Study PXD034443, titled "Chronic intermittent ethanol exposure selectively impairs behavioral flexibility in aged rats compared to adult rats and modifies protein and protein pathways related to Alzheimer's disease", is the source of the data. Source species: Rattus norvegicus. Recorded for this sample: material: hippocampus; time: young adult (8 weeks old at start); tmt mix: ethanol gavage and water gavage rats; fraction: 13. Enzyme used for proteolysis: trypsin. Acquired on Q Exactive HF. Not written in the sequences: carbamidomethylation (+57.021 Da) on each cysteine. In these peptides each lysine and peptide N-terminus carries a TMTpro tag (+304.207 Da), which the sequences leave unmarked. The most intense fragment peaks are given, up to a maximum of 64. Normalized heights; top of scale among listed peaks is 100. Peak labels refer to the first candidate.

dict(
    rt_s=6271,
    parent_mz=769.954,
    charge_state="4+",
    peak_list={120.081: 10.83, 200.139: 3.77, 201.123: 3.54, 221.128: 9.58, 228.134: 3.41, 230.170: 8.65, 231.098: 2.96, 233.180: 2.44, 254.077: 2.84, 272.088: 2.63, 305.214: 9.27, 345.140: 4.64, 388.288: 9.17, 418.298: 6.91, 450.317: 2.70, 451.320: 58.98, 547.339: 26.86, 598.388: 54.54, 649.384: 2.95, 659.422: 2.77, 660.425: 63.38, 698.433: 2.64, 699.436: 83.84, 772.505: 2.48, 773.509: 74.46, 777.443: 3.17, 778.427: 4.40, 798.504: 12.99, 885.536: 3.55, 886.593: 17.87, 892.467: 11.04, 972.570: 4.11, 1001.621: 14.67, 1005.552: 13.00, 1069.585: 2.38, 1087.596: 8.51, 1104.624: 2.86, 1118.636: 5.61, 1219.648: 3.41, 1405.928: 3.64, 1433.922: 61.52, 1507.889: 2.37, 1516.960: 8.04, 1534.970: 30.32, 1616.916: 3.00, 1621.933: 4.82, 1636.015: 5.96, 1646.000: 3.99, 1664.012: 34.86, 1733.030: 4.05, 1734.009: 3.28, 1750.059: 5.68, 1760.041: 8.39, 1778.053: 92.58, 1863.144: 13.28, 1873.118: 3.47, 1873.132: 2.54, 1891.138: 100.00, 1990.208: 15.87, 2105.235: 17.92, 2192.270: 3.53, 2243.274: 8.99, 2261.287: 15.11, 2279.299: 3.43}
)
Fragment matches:
451.320  y(1)+
598.388  y(2)+
699.436  y(3)+
798.504  y(4)+
885.536  y(5)+
972.570  y(6)+
1087.596  y(7)+
418.298  b(1)+
547.339  b(2)+
660.425  b(3)+
773.509  b(4)+
886.593  b(5)+
1001.621  b(6)+
1433.922  b(7)+
1534.970  b(8)+
1664.012  b(9)+
1778.053  b(10)+
1891.138  b(11)+
1990.208  b(12)+
2105.235  b(13)+
2192.270  b(14)+
2279.299  b(15)+
1069.585  y(7)-H2O+
1516.960  b(8)-H2O+
1646.000  b(9)-H2O+
1760.041  b(10)-H2O+
1873.132  b(11)-H2O+
2261.287  b(15)-H2O+
1405.928  a(7)+
1636.015  a(9)+
1750.059  a(10)+
1863.144  a(11)+
200.139  int. NL-CO
201.123  int. VT
228.134  int. NL
231.098  int. TE
345.140  int. TEN
649.384  int. DKT
777.443  int. KTEN
778.427  int. DKTE
120.081  Imm-F
305.214  intact tag
Peptide call: LELLIDKTENLVDSSVTFK, 99%
Modifications: only the fixed ones
Monoisotopic mass: 3075.7889 Da
Intensity explained: 89%
Bond coverage: 18 of 18
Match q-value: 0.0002
Stretches of unproven order: none